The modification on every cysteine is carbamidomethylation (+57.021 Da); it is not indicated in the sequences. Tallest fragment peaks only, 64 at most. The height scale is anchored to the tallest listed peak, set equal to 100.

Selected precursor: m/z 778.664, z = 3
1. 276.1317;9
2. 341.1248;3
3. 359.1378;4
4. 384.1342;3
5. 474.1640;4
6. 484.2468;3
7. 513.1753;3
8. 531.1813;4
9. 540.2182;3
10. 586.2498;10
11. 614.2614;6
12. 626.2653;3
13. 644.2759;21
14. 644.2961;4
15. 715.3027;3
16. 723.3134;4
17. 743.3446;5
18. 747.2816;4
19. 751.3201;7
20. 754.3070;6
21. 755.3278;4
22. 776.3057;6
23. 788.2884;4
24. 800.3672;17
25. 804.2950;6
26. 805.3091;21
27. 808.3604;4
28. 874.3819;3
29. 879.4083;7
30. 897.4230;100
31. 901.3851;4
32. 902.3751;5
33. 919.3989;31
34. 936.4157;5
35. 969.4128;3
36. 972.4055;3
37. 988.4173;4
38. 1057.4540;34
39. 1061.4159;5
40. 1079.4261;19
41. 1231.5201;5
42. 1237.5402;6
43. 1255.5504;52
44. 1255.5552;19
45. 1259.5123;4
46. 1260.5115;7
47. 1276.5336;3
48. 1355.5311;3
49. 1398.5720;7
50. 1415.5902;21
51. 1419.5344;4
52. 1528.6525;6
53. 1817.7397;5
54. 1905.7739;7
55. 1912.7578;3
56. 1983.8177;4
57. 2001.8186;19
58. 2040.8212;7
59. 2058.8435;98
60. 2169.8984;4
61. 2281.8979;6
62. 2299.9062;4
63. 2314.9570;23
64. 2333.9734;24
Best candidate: FQGPSCEICPTCPGVCAEHK
Confidence in the match: almost certain
Alternatives: none
Modified residues: only the fixed ones
Chemical formula: C96H148N28O32S4
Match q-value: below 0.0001
Observed mass: 2332.970 Da
Peak assignments: b2 276.1317 | int(CPT-H2O) 341.1248 | int(CPT) 359.1378 | int(PSCE) 474.1640 | y4 484.2468 | int(PGVCAE) 614.2614 | y5-H2O 626.2653 | y5 644.2759 | y6 743.3446 | int(PSCEIC) 747.2816 | b7-H2O 788.2884 | y7 800.3672 | y8-H2O 879.4083 | y8 897.4230 | b8-H2O 901.3851 | b8-NH3 902.3751 | b8 919.3989 | y9 1057.4540 | b9-H2O 1061.4159 | b9 1079.4261 | y11-H2O 1237.5402 | y11 1255.5552 | b11-H2O 1259.5123 | b11-NH3 1260.5115 | y12-NH3 1398.5720 | y12 1415.5902 | b12-H2O 1419.5344 | y13 1528.6525 | y15 1817.7397 | y17-H2O 1983.8177 | y17 2001.8186 | y18-H2O 2040.8212 | y18 2058.8435 | precursor 2333.9734

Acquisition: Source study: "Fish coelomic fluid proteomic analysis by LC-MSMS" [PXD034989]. Peptides were generated by digestion with trypsin. Spectrometer: timsTOF Pro.